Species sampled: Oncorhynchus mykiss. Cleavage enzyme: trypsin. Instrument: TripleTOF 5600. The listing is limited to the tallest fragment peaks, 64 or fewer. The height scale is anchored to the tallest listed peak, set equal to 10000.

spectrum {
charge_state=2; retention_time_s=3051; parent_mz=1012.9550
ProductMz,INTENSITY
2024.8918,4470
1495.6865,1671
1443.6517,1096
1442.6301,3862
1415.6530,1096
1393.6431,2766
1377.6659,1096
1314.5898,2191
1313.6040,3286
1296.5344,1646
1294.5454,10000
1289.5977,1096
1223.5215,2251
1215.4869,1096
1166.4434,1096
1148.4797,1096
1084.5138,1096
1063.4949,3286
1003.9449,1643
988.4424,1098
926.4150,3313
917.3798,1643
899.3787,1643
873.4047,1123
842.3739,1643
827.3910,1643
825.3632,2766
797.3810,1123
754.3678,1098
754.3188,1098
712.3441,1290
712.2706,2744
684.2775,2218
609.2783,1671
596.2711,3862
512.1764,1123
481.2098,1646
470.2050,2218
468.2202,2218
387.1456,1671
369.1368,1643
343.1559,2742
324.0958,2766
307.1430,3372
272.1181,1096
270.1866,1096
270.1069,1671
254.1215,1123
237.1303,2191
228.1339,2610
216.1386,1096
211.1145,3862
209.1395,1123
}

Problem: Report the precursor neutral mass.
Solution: Subtract 1.00728 from the m/z and multiply the result by 2: 2023.895 Da.

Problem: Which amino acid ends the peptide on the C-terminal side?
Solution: Lysine, K.

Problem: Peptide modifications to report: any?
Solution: Yes. The peptide carries the following: carbamidomethylation on C9 and carbamidomethylation on C16.

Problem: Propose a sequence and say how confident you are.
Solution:
1) NLDSTTVAC[Carbamidomethyl]HVDEIYC[Carbamidomethyl]K [99%]

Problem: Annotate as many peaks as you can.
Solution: 307.1430: y2 | 470.2050: y3 | 712.3441: y5 | 926.4150: y7 | 1063.4949: y8 | 1223.5215: y9 | 1294.5454: y10 | 1393.6431: y11 | 899.3787: y15 2+ | 228.1339: b2 | 343.1559: b3 | 1313.6040: b12 | 1442.6301: b13 | 1296.5344: b12-NH3 | 1003.9449: parent-H2O 2+ | 2024.8918: parent